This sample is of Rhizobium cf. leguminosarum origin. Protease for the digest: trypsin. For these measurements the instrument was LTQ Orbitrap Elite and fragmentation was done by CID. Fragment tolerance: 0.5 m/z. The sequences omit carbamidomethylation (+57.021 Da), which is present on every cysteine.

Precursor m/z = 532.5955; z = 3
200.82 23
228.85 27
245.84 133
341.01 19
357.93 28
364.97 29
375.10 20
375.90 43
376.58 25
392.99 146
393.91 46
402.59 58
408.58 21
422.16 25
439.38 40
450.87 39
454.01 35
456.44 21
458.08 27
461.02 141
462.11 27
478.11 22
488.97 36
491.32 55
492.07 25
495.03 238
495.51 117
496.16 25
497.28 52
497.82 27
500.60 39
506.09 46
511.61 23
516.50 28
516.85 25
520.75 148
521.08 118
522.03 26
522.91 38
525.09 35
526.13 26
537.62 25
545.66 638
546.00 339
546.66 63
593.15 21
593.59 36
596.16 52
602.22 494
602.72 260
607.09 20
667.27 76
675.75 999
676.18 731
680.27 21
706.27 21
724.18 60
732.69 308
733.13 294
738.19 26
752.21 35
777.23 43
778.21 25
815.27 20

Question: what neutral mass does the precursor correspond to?
1594.765 Da, which is the difference m/z − 1.00728 multiplied by 3.

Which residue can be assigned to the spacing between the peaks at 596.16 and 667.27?
The observed gap, 71.11, agrees with the residue mass of alanine (A), 71.04.

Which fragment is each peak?
341.01 = y3 +NAH; 525.09 = y5 +AL; 596.16 = y6 +A; 667.27 = y7 +A; 402.59 = y8²⁺ +H; 495.03 = y10²⁺ +GQ; 545.66 = y11²⁺ +T; 602.22 = y12²⁺ +I; 675.75 = y13²⁺ +F; 732.69 = y14²⁺ +N; 245.84 = b2 +MN; 392.99 = b3 +F; 506.09 = b4 +I; 607.09 = b5 +T; 500.60 = b9²⁺; 393.91 = b3 iso1

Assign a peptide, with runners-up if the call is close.
MNFITGQHAAALNAH (0.99)

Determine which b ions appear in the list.
b2, b3, b4, b5 and b9.

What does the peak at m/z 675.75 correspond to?
Identity of m/z 675.75: y13²⁺ - the last 13 residues (FITGQHAAALNAH), charge 2+.

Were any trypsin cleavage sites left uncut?
No missed sites.